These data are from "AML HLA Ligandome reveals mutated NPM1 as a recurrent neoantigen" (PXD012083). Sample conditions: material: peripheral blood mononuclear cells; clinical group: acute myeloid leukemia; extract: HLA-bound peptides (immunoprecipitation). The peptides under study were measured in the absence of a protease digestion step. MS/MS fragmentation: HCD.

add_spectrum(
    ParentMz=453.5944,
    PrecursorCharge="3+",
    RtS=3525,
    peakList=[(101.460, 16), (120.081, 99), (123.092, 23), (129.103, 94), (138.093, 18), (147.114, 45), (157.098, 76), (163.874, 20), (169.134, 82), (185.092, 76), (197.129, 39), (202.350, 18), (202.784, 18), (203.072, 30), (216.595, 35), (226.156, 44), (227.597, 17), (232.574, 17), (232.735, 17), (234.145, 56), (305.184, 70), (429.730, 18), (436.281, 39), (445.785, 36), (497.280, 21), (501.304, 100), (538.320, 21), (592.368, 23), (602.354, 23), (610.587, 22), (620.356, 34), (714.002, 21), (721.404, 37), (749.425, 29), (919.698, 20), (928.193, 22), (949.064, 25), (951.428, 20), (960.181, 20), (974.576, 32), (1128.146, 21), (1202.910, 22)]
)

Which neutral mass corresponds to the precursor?
1357.761 Da = 3 × (m/z − 1.00728).

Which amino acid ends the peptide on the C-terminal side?
Lysine, K.

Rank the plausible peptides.
SPVTPKFTPVASK
ID confidence: 99%

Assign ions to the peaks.
120.081 [imm F] | 129.103 [y1-H2O] | 147.114 [y1] | 157.098 [a2] | 169.134 [PV-CO internal] | 185.092 [b2] | 197.129 [PV internal] | 226.156 [PK internal] | 234.145 [y2] | 305.184 [y3] | 501.304 [y5] | 538.320 [y10++] | 602.354 [y6] | 749.425 [y7] | 974.576 [y9]

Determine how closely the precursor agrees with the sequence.
With a calculated m/z of 453.5941, the error comes to +0.6 ppm.

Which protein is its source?
Zyxin (ZYX, Q15942), residues 267 to 279.